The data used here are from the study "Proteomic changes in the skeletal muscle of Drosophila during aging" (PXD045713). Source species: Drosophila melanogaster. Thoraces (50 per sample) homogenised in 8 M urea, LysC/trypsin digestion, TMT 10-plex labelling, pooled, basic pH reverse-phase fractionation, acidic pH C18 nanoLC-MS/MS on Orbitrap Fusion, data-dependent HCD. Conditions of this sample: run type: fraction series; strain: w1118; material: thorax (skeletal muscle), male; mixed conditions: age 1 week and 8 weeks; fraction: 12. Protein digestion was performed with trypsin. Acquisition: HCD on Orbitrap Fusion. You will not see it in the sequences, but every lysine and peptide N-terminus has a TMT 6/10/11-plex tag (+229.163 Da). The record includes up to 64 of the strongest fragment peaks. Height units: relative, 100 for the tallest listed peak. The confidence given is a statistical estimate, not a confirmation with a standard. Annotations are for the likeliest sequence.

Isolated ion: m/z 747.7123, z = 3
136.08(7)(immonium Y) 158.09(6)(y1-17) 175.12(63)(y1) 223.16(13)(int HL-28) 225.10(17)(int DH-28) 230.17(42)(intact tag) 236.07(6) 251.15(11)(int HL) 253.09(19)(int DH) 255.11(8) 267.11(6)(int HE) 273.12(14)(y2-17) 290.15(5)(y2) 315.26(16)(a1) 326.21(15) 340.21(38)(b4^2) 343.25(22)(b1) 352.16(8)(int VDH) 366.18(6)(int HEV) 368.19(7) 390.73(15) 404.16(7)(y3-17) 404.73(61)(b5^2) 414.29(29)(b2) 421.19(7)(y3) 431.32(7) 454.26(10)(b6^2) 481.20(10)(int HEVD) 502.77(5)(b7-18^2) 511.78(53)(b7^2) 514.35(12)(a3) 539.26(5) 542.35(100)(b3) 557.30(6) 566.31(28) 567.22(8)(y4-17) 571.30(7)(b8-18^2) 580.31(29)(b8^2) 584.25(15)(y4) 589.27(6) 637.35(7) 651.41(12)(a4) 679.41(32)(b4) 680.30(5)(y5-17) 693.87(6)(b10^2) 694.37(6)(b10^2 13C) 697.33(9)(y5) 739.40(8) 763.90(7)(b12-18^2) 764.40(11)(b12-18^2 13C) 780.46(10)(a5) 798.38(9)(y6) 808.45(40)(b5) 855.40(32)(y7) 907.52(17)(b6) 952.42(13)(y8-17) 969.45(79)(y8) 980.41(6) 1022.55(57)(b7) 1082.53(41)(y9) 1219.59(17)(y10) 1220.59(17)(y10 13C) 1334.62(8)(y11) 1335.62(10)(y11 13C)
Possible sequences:
1. IAQHEVDHLNGTIYMDR	confident
Molecular formula: C94[13C]4H154N27[15N]O30S
Monoisotopic mass: 2240.1211 Da
Explained intensity: 90%
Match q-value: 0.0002
Neutral mass: 2240.115 Da